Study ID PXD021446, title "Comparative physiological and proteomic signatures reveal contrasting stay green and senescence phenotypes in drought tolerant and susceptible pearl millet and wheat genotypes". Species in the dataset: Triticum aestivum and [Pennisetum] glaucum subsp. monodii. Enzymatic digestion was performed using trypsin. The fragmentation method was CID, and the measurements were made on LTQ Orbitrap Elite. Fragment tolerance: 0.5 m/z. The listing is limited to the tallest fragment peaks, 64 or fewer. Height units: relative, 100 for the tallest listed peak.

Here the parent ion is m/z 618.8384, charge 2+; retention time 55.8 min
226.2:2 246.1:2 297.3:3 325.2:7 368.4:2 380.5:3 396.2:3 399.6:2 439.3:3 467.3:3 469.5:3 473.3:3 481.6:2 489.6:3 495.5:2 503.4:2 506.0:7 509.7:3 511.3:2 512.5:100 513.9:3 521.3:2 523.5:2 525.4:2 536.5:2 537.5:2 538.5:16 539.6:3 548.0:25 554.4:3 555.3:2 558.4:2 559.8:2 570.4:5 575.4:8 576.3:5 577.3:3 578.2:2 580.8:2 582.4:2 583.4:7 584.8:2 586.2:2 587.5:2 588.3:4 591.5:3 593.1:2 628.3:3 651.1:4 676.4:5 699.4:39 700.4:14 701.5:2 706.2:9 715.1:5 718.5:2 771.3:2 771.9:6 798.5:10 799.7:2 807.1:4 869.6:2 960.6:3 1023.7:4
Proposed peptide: AAAPGAVPEGAAVR
Probability correct: 99%
Theoretical neutral mass: 1235.6622 Da
Error: +0.0 ppm
Matched intensity: 58%
Bond coverage: 6 of 13
Neutral mass: 1235.662 Da
Order taken from the database: P4-A6, P8-E9, G10-R14
Marked peaks: 512.5 [y11 2+]; 699.4 [y7]; 548.0 [y12 2+]; 538.5 [b7]; 700.4 [y7 M+1]; 798.5 [y8]; 583.4 [y13 2+]; 1023.7 [y11]; 473.3 [y5]; 539.6 [b7 M+1]; 439.3 [b6]